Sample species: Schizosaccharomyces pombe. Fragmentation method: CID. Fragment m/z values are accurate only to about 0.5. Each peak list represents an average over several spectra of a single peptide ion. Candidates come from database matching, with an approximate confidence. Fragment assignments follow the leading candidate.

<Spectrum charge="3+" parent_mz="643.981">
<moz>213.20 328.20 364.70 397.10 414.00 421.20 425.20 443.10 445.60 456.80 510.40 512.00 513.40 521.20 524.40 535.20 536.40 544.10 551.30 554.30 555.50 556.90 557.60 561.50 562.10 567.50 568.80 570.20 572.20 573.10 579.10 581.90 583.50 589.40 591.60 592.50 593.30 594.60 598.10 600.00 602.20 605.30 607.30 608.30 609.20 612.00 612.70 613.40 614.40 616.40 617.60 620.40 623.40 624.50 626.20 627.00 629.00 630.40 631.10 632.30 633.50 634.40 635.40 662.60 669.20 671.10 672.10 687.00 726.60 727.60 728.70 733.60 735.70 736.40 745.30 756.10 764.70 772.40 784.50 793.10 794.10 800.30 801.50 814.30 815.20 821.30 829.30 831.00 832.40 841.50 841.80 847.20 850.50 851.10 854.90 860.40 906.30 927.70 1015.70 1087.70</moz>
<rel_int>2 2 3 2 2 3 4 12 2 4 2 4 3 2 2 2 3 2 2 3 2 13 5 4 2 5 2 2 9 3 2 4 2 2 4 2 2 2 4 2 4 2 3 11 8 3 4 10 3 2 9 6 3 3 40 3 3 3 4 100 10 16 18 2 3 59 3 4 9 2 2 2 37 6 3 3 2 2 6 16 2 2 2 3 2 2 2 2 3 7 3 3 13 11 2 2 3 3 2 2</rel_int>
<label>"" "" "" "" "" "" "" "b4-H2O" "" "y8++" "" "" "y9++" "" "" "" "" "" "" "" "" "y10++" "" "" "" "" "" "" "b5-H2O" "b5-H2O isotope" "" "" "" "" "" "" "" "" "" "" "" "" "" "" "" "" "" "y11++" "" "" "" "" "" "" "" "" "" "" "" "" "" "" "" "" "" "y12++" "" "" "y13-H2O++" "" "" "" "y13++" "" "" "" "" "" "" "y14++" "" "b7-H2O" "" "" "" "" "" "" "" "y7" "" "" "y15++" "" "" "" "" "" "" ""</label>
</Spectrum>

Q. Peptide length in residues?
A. Residues: 17.

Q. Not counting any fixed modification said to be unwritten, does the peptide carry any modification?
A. No, there is none to report.

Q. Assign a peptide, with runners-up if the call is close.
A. ETDDEDLSIAITHETLK 99%

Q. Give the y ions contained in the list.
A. y7, y8, y9, y10, y11, y12, y13, y14 and y15.

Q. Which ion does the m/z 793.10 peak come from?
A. m/z: 793.10 | Ion: y14++ | Description: the last 14 residues (DEDLSIAITHETLK), charge 2+

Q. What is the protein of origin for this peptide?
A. Nucleoporin nup120 (nup120, O43044), residues 927 to 943.